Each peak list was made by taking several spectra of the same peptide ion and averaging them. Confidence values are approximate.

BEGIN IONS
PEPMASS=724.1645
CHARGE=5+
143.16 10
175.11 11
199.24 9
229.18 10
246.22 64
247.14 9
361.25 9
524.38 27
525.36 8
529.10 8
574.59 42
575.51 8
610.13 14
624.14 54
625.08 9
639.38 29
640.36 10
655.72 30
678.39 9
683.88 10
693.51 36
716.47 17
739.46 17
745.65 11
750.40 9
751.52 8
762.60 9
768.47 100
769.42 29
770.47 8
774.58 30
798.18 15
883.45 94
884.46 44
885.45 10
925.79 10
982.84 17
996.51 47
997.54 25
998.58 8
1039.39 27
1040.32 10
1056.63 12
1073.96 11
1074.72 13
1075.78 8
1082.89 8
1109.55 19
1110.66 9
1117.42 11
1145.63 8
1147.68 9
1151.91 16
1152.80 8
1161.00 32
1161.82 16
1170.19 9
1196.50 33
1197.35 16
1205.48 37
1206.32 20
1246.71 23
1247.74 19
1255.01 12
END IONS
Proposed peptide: GLAWLHHGFQVPQIHQNLSSSAVLLDEDYDAR
Est. probability: 0.99
Calculated monoisotopic mass: 3615.7859 Da; Intensity explained: 65%; Residues whose order the peaks leave open: G1-H6, H7-Q10, P12-Q16, S21-A22
Assignments: 768.47 = y6, 883.45 = y7, 246.22 = y2, 624.14 = b11++, 996.51 = y8, 574.59 = b10++, 1205.48 = b22++, 693.51 = b18+++, 655.72 = b17+++, 769.42 = y6 M+1, 639.38 = y5, 1039.39 = b18++, 524.38 = y4, 997.54 = y8 M+1, 1246.71 = b11, 1109.55 = y9, 1247.74 = b11 M+1, 982.84 = b17++, 1255.01 = b23++, 175.11 = y1, 640.36 = y5 M+1, 143.16 = a2, 229.18 = y2-NH3, 683.88 = y12++, 925.79 = b16++, 1147.68 = b10, 750.40 = y6-H2O, 678.39 = b6, 1110.66 = y9 M+1, 361.25 = y3, 525.36 = y4 M+1, 1082.89 = b19++

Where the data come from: Sample organism: Zea mays. How were the ions fragmented? By HCD. Low-resolution MS/MS; allow 0.5 m/z on fragment masses.